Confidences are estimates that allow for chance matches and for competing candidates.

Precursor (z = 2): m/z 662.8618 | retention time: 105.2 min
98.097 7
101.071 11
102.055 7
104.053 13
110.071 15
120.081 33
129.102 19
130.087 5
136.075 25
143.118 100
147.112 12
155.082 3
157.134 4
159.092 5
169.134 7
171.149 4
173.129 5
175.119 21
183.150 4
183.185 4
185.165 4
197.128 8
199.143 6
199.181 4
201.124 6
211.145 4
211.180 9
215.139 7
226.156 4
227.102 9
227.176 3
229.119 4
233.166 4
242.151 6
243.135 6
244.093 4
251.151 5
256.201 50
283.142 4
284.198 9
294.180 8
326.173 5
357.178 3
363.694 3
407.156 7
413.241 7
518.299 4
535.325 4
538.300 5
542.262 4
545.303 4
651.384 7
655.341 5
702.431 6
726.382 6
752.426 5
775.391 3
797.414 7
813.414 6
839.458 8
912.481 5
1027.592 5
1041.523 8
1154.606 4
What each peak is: 147.112: y1; 294.180: y2; 535.325: y4; 813.414: y6; 912.481: y7; 1041.523: y8; 1154.606: y9; 284.198: b2; 413.241: b3; 129.102: y1-H2O; 130.087: y1-NH3; 518.299: y4-NH3; 143.118: a1; 256.201: a2; 201.124: internal-EV-CO; 215.139: internal-LE-CO; 229.119: internal-EV; 242.151: internal-QL; 243.135: internal-LE; 244.093: internal-DQ; 357.178: internal-DQL; 407.156: internal-YDQ; 101.071: immonium Q; 102.055: immonium E; 120.081: immonium F; 136.075: immonium Y
Rank 1: [Carbamidomethyl]-LLEVYDQLFK, probability 90%
Elemental formula: C63H97N13O18
Monoisotopic mass: 1323.7075 Da
Matched intensity: 61%
Cleavages seen: 7 of 9
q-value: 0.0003
From protein: Nuclear pore complex protein Nup155 (NUP155, O75694)
Protein's organism: Homo sapiens
Precursor neutral mass: 1323.709 Da
Residues whose order the peaks leave open: Y5-D6, Q7-L8

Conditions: The sample is from Homo sapiens. The study examines how stable lentiviral overexpression of HDAC5 changes the proteome of four urothelial carcinoma cell lines (RT112, VM-Cub-1, SW1710, UM-UC-3), each compared with its vector-only control. A benign immortalized urothelial cell line (HBLAK) with vector only was included as a non-cancerous reference. Sample conditions: strain: UM-UC-3; material: cultured cells; genotype: HDAC5 overexpression (lentiviral); health: urothelial carcinoma; medium: DMEM GlutaMAX with 10% fetal calf serum. The protease used was trypsin. Fragmentation by HCD; spectra measured on Q Exactive.